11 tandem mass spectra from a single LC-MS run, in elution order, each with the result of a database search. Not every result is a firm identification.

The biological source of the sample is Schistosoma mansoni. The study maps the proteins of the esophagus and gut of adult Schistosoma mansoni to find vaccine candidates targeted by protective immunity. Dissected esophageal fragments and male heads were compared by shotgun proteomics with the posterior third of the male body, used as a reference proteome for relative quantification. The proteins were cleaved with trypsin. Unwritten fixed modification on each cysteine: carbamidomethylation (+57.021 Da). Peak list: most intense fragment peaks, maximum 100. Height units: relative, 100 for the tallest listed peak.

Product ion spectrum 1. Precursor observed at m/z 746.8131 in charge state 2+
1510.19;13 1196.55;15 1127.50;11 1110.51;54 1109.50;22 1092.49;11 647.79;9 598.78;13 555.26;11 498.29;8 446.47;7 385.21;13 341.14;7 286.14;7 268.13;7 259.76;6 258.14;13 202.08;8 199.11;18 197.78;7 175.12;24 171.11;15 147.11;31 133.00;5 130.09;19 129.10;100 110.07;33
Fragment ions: no ion series assigned
Shortlist: none found
Neutral mass: 1491.612 Da

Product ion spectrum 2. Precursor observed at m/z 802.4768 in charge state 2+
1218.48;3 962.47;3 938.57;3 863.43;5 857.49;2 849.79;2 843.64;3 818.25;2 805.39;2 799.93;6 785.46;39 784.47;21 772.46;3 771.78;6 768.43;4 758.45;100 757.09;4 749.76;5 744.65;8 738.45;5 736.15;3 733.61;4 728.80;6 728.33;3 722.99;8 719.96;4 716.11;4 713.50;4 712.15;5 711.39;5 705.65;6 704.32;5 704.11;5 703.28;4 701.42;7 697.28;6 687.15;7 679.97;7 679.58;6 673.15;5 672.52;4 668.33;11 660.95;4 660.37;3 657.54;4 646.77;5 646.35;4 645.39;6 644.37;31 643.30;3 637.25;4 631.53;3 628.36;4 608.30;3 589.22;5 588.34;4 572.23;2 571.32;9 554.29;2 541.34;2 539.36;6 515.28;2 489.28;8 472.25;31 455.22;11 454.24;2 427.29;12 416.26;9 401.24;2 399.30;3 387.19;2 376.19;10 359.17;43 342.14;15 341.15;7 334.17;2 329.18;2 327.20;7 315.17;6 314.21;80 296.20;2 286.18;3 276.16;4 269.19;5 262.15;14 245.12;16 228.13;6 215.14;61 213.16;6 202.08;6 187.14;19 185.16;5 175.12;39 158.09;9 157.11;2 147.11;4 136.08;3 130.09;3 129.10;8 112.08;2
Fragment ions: no ion series assigned
Shortlist: not identified
Neutral mass: 1602.939 Da

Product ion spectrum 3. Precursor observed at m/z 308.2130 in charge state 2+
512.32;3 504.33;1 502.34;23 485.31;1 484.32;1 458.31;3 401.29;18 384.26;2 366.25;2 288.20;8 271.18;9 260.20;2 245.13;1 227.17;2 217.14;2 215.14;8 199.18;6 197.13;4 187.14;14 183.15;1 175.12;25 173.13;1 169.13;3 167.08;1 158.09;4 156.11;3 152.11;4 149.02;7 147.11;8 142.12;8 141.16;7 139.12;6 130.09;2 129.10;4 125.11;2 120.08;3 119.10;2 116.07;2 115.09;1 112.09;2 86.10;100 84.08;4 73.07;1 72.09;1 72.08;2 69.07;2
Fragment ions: no ion series assigned
Shortlist: no reliable match
Neutral mass: 614.411 Da

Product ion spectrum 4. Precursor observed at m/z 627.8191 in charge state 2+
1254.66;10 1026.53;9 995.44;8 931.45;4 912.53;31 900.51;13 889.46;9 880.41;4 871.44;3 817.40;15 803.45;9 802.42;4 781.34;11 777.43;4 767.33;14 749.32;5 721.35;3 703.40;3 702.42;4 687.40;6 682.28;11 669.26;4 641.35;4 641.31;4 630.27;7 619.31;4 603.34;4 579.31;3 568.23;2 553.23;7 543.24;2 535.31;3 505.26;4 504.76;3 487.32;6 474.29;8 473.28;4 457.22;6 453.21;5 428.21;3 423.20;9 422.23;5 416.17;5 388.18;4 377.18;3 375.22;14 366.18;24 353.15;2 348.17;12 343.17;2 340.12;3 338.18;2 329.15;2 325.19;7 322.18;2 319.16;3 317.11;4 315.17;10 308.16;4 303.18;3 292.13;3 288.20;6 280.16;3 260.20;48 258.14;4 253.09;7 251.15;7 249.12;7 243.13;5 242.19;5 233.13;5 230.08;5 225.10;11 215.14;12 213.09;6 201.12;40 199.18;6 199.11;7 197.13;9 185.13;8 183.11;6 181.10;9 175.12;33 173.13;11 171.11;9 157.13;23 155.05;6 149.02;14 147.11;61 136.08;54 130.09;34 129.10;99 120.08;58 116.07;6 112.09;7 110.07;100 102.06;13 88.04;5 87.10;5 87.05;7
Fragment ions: no ion series assigned
Shortlist: unassigned
Neutral mass: 1253.624 Da

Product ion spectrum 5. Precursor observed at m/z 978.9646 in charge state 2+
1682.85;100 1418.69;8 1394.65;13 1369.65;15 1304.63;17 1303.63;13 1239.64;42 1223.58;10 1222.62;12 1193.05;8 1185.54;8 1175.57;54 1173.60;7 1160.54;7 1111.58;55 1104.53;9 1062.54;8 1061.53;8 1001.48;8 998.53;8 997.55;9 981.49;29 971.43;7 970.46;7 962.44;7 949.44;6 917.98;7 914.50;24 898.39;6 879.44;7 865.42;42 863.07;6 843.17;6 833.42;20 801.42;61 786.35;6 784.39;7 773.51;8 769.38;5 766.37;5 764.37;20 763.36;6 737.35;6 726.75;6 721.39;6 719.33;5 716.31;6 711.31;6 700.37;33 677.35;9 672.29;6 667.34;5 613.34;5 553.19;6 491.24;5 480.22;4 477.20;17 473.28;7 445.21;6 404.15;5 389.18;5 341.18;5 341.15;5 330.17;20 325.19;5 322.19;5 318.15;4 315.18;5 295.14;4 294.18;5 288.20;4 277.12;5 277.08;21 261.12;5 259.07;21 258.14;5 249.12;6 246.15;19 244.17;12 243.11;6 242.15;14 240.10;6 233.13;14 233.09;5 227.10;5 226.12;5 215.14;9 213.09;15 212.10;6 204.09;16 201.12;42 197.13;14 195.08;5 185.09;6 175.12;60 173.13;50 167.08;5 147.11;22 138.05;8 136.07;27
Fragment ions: no ion series assigned
Shortlist: unidentified
Neutral mass: 1955.915 Da

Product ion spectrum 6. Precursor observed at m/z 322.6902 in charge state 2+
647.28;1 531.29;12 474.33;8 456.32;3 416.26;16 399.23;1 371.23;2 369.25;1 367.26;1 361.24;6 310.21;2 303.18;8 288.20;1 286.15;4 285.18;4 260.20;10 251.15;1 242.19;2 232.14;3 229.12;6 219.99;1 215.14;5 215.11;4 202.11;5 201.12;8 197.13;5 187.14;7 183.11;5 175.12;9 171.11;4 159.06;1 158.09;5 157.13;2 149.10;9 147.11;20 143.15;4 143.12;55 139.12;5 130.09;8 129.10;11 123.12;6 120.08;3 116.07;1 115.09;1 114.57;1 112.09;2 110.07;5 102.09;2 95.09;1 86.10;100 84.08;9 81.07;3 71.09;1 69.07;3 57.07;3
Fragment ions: no ion series assigned
Shortlist: no confident match
Neutral mass: 643.366 Da

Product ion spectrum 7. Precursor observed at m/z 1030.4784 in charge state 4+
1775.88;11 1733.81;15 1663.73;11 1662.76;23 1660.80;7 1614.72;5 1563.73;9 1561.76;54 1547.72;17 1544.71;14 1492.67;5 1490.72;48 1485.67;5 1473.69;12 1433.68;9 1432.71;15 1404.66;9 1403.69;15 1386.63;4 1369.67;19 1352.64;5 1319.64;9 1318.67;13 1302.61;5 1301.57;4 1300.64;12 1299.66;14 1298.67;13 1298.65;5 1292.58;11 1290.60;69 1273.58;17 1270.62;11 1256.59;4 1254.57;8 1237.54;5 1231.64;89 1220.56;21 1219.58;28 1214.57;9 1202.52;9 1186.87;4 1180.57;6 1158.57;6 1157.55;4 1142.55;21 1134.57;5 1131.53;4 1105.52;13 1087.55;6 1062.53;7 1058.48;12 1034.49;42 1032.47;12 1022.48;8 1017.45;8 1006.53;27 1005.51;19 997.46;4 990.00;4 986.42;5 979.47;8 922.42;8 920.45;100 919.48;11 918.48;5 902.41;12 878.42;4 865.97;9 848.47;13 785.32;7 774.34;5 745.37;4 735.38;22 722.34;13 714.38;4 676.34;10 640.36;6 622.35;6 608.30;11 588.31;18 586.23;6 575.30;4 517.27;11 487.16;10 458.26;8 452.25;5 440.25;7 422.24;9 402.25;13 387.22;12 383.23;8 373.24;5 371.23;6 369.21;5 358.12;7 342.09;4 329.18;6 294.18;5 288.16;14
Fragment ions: no ion series assigned
Shortlist: no peptide assigned
Neutral mass: 4117.884 Da
Part of the spectrum fits: ISSLVASLANANPTNGEQFK [z=2] - b3 288.16, y2 294.18, y5 608.30, y6 722.34, y8 920.45, y9 1034.49, y10 1105.52, y11 1219.58, y12 1290.60, y13 1403.69, y14 1490.72, y15 1561.76

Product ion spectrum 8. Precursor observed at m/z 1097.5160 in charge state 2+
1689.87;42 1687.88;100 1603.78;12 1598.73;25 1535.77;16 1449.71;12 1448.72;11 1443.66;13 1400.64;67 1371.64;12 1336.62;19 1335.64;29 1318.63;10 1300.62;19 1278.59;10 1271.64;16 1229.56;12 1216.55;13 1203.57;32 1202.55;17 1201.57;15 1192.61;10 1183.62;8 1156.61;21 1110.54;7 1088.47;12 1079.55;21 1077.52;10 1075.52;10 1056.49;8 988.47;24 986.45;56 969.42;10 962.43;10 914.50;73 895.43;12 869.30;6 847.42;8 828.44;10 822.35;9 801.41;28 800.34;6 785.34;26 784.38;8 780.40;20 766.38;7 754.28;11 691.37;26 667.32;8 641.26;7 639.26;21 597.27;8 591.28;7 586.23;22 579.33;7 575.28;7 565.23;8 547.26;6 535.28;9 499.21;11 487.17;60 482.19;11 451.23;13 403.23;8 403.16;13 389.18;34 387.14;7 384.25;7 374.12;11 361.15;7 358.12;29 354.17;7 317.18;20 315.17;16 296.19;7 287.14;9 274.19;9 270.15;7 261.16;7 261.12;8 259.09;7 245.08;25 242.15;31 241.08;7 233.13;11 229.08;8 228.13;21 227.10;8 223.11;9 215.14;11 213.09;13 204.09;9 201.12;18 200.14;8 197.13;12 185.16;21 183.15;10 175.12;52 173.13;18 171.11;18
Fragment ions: no ion series assigned
Shortlist: not identified
Neutral mass: 2193.017 Da

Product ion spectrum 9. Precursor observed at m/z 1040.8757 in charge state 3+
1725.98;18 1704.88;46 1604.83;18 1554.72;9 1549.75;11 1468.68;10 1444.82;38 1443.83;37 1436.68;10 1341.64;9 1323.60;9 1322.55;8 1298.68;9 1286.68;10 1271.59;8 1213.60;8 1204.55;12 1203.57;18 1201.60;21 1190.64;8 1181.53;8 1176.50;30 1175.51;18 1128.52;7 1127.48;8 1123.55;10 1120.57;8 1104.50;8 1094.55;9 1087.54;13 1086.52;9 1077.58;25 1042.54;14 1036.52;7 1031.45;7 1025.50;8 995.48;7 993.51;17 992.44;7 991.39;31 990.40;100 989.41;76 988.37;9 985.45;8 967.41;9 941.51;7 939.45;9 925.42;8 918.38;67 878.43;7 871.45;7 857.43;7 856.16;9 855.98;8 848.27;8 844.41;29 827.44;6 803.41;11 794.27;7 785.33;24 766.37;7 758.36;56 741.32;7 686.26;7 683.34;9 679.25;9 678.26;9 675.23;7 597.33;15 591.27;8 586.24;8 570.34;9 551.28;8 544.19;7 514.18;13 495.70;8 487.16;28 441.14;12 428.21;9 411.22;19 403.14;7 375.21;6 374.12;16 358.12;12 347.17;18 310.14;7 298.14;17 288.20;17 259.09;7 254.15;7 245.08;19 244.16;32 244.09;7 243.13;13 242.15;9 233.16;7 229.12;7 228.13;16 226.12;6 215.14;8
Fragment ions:
y2	288.20
y5	570.34
y7	827.44
y9	1077.58
y15	1704.88
b10	1036.52
Shortlist:
  GPLPWSPTEAGPIITCPGVLHLQEGQPIR (fair)
Neutral mass: 3119.605 Da

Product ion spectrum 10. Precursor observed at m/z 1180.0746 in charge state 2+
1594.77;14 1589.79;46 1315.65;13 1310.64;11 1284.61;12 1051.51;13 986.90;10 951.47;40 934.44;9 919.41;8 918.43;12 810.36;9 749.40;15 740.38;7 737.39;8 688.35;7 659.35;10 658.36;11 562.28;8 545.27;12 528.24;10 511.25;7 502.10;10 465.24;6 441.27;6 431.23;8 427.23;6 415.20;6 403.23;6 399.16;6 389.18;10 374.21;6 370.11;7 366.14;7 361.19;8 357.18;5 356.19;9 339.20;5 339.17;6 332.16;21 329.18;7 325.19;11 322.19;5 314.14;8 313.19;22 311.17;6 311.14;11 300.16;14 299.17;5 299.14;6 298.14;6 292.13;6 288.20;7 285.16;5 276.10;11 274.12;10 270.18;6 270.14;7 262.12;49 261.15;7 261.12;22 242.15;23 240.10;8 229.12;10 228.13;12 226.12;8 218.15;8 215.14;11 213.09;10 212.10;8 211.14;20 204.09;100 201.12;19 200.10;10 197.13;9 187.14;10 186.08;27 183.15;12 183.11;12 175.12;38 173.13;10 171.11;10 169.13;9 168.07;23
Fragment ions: no ion series assigned
Shortlist: no confident match
Neutral mass: 2358.135 Da

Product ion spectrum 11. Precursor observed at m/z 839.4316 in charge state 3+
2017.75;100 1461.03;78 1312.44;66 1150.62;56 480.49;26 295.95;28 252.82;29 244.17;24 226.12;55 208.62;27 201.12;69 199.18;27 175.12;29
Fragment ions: no ion series assigned
Shortlist: unassigned
Neutral mass: 2515.273 Da